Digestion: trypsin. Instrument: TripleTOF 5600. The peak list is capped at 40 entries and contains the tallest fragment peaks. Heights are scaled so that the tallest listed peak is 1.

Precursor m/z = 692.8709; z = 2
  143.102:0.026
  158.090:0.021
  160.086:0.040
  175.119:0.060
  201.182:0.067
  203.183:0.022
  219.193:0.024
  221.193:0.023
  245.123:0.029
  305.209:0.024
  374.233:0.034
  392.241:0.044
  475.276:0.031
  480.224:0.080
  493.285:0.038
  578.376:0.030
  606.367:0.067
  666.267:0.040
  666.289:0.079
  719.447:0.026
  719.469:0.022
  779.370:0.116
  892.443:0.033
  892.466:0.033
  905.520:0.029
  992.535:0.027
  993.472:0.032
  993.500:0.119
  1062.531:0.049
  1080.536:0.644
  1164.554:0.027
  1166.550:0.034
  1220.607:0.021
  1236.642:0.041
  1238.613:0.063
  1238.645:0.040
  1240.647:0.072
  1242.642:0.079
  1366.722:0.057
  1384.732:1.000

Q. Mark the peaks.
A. 175.12 = y1 +R, 480.22 = y4 +SMS, 666.29 = y6 +GE, 779.37 = y7 +I, 892.47 = y8 +I, 993.50 = y9 +T, 392.24 = b1 +[+304.2054]-S, 493.29 = b2 +T, 606.37 = b3 +I, 719.47 = b4 +I, 905.52 = b6 +GE, 158.09 = y1-NH3, 245.12 = y2-NH3, 475.28 = b2-H2O, 578.38 = a3, 1384.73 = p, 305.21 = whole tag

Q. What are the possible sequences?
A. [+304.2054]-STIIGESMSR
Estimated confidence: 0.99